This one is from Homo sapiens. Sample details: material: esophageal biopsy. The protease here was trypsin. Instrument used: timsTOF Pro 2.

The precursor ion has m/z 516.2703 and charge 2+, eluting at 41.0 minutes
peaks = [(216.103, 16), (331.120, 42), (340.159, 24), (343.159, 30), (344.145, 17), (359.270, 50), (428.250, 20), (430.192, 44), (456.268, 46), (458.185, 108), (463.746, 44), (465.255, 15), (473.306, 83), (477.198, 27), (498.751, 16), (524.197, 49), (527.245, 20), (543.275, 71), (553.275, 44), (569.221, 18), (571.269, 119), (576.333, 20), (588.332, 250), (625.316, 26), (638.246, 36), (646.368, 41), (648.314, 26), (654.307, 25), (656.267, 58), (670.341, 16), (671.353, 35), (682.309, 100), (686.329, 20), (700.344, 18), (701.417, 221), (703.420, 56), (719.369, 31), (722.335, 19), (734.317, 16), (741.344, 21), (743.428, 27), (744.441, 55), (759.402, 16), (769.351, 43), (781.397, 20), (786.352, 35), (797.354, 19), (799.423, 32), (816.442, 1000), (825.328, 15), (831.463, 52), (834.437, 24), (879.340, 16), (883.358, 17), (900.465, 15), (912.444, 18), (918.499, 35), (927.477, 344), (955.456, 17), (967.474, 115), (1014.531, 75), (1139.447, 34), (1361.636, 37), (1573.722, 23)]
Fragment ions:
* 473.306 = y4
* 588.332 = y5
* 701.417 = y6
* 816.442 = y7
* 331.120 = b3
* 786.352 = b7
* 799.423 = y7-NH3
* 927.477 = y8-NH3
* 463.746 = y8-H2O²⁺
* 343.159 = int LDN
* 344.145 = int DLD
* 458.185 = int DLDN
Call: SQDLDNIVK [firm]
Modified residues: none
Mass error: -3.3 ppm
Explained intensity: 55%
Bond coverage: 5 of 8
Source protein: Sciellin (SCEL, O95171)
Protein positions: 232-240
Order not shown by the fragments: S1-Q2, N6-I7, V8-K9